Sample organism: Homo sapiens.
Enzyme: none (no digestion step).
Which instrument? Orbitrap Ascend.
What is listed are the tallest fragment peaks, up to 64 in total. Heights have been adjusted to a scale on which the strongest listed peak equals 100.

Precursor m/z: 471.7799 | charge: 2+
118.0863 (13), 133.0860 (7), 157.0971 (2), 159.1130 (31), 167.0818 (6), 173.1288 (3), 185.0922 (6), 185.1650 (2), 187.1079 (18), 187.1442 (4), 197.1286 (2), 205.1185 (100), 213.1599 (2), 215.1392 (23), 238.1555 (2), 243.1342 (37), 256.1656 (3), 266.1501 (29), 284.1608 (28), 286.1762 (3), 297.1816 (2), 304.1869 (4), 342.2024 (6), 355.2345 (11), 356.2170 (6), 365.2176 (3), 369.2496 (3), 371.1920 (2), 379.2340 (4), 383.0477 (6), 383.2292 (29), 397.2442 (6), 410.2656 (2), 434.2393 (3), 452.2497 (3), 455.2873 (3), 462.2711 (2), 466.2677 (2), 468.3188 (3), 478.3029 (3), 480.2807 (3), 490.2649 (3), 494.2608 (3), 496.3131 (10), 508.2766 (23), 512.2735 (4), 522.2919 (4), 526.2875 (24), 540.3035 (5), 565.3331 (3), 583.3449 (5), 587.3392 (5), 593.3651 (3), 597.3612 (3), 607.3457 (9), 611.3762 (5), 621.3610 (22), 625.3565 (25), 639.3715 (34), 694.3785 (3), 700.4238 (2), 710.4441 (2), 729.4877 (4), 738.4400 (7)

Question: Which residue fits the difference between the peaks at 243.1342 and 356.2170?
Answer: Observed 113.0828, residue mass 113.0841, matched to leucine or isoleucine (L/I).

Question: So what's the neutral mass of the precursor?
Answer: Evaluating 2 × (m/z − 1.00728) gives 941.545 Da.

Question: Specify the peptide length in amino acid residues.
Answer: Residue count: 9.

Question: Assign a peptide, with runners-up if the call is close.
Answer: {"IEIPSVVSV": "99%"}

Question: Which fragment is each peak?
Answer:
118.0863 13 y1
133.0860 7 ?
157.0971 2 internal PS-CO
159.1130 31 ?
167.0818 6 internal PS-H2O
173.1288 3 ?
185.0922 6 internal PS
185.1650 2 ?
187.1079 18 y2-H2O
187.1442 4 ?
197.1286 2 ?
205.1185 100 y2
213.1599 2 ?
215.1392 23 a2
238.1555 2 ?
243.1342 37 b2
256.1656 3 ?
266.1501 29 internal PSV-H2O
284.1608 28 internal PSV
286.1762 3 y3-H2O
297.1816 2 ?
304.1869 4 y3
342.2024 6 ?
355.2345 11 ?
356.2170 6 b3
365.2176 3 ?
369.2496 3 ?
371.1920 2 ?
379.2340 4 ?
383.0477 6 ?
383.2292 29 internal PSVV
397.2442 6 internal IPSV
410.2656 2 ?
434.2393 3 ?
452.2497 3 ?
455.2873 3 ?
462.2711 2 ?
466.2677 2 ?
468.3188 3 ?
478.3029 3 ?
480.2807 3 ?
490.2649 3 ?
494.2608 3 ?
496.3131 10 ?
508.2766 23 ?
512.2735 4 ?
522.2919 4 b5-H2O
526.2875 24 ?
540.3035 5 b5
565.3331 3 ?
583.3449 5 ?
587.3392 5 y6
593.3651 3 ?
597.3612 3 ?
607.3457 9 ?
611.3762 5 a6
621.3610 22 b6-H2O
625.3565 25 ?
639.3715 34 b6
694.3785 3 ?
700.4238 2 y7
710.4441 2 a7
729.4877 4 ?
738.4400 7 b7

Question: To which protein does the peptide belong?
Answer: Zinc finger and BTB domain-containing protein 20 (ZBTB20, Q9HC78), residues 140 to 148.

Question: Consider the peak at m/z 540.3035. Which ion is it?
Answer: The ion b5 accounts for m/z 540.3035: the first 5 residues (IEIPS), charge 1+.